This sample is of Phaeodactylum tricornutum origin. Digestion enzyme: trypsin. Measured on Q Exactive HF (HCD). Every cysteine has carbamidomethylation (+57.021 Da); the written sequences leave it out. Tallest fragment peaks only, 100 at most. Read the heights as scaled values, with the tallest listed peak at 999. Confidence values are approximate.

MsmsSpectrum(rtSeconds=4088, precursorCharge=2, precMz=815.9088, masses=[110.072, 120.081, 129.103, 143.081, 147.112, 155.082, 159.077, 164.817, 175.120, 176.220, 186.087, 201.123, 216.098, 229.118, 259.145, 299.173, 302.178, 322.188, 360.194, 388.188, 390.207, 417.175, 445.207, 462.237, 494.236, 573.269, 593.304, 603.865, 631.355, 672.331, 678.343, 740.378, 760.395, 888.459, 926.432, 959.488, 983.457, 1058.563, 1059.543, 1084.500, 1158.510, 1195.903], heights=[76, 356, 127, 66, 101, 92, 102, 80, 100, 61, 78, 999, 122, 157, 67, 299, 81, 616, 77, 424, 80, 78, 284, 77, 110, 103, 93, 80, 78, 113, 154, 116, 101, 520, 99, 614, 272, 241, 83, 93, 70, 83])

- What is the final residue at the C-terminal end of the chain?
  Arginine, symbol R.

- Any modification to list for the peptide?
  Yes. Modification entry: cyclisation to pyroglutamate on the N-terminus.

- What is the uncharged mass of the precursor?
  Applying (m/z − 1.00728) × 2 yields 1629.803 Da.

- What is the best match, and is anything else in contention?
  1. [Gln->pyro-Glu]-QYLGQVAGAEVAANTR: highly likely

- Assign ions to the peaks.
  143.081 [internal AA]; 175.120 [y1]; 186.087 [internal GQ]; 201.123 [internal EV-CO]; 216.098 [internal NT]; 229.118 [internal EV]; 259.145 [y2-NH3]; 299.173 [internal LGQ]; 360.194 [a3]; 388.188 [b3]; 390.207 [y3]; 445.207 [b4]; 462.237 [internal YLGQ]; 573.269 [b5]; 631.355 [y6]; 672.331 [b6]; 760.395 [y7]; 888.459 [y9]; 959.488 [y10]; 983.457 [b10-NH3]; 1058.563 [y11]

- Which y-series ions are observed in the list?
  y1, y3, y6, y7, y9, y10 and y11.